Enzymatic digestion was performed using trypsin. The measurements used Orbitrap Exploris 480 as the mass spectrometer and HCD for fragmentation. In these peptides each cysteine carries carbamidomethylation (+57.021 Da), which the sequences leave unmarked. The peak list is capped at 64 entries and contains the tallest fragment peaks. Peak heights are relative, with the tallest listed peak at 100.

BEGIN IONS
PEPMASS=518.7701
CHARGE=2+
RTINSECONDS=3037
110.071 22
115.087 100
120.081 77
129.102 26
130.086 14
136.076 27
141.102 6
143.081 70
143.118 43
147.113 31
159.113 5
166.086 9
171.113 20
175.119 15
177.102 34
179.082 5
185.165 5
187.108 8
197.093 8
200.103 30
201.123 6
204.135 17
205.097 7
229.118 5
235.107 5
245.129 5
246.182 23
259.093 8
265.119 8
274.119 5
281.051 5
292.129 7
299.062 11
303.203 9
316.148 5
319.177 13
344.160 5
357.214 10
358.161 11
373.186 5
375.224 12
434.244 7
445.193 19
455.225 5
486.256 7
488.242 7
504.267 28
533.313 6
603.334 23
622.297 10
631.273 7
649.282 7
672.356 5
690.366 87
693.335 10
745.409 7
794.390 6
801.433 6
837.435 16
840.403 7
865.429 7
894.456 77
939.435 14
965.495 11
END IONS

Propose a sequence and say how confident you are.
AAGFSVEEVK - almost certain, 99%

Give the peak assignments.
115.087 a2, 120.081 F immonium, 129.102 y1-H2O, 130.086 y1-NH3, 143.081 b2, 147.113 y1, 159.113 SV-CO internal, 177.102 GF-CO internal, 187.108 SV internal, 200.103 b3, 201.123 VE-CO internal, 205.097 GF internal, 229.118 VE internal, 235.107 FS internal, 246.182 y2, 259.093 EE internal, 274.119 GFS-H2O internal, 292.129 GFS internal, 316.148 SVE internal, 357.214 y3-H2O, 358.161 VEE internal, 375.224 y3, 445.193 SVEE internal, 486.256 y4-H2O, 504.267 y4, 603.334 y5, 672.356 y6-H2O, 690.366 y6, 837.435 y7, 894.456 y8, 965.495 y9
Apparently also in the isolation window: GLANM(ox)VMVGK (2+, m/z 518.27): 171.113 b2, 204.135 y2, 303.203 y3, 434.244 y4, 533.313 y5, 794.390 y7, 865.429 y8